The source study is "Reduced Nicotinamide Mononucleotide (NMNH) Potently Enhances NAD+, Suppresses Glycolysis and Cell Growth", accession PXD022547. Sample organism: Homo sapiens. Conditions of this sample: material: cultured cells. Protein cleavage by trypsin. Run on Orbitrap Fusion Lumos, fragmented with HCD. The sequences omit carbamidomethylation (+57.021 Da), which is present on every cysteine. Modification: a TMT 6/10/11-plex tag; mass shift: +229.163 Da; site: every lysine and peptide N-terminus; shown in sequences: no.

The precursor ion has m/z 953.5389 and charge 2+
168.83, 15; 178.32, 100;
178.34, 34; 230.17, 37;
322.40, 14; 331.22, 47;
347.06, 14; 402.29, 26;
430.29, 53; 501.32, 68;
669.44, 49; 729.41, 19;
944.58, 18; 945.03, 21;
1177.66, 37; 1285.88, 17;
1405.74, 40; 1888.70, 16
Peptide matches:
#1 TVAPMPPAQDHKR - 90%
Mods: only the fixed ones | Calculated monoisotopic mass: 1905.0660 Da | Intensity explained: 57% | Organism: Homo sapiens
Interpreted peaks:
ion	m/z
cleaved tag	230.17
b1	331.22
a2	402.29
b2	430.29
b3	501.32
y3	669.44
b5	729.41
p-NH3^2+	945.03
y8	1177.66